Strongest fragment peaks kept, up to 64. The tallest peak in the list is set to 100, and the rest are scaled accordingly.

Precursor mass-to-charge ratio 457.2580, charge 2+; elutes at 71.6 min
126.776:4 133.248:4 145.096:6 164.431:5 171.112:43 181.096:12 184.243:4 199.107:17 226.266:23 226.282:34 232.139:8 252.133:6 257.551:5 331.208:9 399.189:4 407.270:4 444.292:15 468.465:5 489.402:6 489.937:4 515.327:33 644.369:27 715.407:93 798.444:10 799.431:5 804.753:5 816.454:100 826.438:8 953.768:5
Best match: PTAEALVGR
Conf.: 99%
Mods: none; Formula: C39H68N12O13; Theoretical neutral mass: 912.5029 Da; Error: -1.6 ppm; Bonds covered: 7 of 8; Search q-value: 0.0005; Source protein: methionine--tRNA ligase (CHLRE_02g087950v5, A0A2K3E124); Residues: 860-868; Neutral mass: 912.501 Da; Peptide ends: one end was not made by the enzyme; Order not shown by the fragments: G8-R9
Assignments:
a2	171.112
b2-H2O	181.096
b2	199.107
y2	232.139
b3-H2O	252.133
y3	331.208
b4	399.189
y4	444.292
y5	515.327
y6	644.369
y7	715.407
y8-H2O	798.444
y8-NH3	799.431
y8	816.454

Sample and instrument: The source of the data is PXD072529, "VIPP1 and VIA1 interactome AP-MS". Species in the dataset: Synechocystis sp. PCC 6803 and Chlamydomonas reinhardtii. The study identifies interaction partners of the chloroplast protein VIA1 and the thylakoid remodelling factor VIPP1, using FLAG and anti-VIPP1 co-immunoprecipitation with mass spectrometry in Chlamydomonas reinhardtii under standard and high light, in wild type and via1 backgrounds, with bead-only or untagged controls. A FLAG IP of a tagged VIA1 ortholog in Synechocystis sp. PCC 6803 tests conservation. Conditions of this sample: extract: co-immunoprecipitation eluate, in-gel trypsin digest. Digestion: trypsin. Ions fragmented via HCD.